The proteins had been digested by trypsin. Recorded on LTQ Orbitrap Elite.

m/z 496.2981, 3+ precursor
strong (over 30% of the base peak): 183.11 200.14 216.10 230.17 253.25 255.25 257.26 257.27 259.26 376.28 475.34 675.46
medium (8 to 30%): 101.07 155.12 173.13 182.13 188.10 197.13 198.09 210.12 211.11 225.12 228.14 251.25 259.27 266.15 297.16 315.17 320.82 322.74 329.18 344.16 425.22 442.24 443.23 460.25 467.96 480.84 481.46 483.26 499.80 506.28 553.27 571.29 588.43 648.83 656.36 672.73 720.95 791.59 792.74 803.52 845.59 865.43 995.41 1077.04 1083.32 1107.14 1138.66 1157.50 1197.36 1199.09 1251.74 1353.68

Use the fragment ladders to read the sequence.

For precursor m/z 496.2981 and charge 3+: neutral mass 1485.872 Da.

y ladder as read from the C-terminus, with water plus a proton (19.018) as the base:
y1 376.28: +357.26 = K(+229.16)
y2 475.34: +99.06 = V
y3 588.43: +113.09 = L/I
y4 675.46: +87.03 = S
y5 803.52: +128.06 = Q
Difference between MH+ and the last y ion: 683.36 = residues not identified by this step

b series read N-terminus first; origin at a proton (1.007):
b2 228.14: +227.13 = maybe A + R, or L/I + N, or Q + V; order not shown
b3 315.17: +87.03 = S
b4 443.23: +128.06 = Q
b5 571.29: +128.06 = Q

Between the cleavages of b 571.29 and y 803.52, by the precursor mass: 113.08 = L/I

From these steps alone: <227.13>SQQLQSLVK[TMT6plex]. L = Leu or Ile.

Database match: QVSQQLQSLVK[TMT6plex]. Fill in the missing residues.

QV accounts for the 227.13 gap (calc. 227.127).
Calculated mass 1485.872 Da; observed 1485.872 Da.

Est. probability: 0.99
Fragment annotation:
mz,ion
101.07,a(1)
200.14,a(2)
210.12,b(2)-H2O
211.11,b(2)-NH3
228.14,b(2)
230.17,tag ion
297.16,b(3)-H2O
315.17,b(3)
329.18,internal LQS
344.16,internal SQQ
376.28,y(1)
425.22,b(4)-H2O
443.23,b(4)
475.34,y(2)
553.27,b(5)-H2O
571.29,b(5)
588.43,y(3)
675.46,y(4)
803.52,y(5)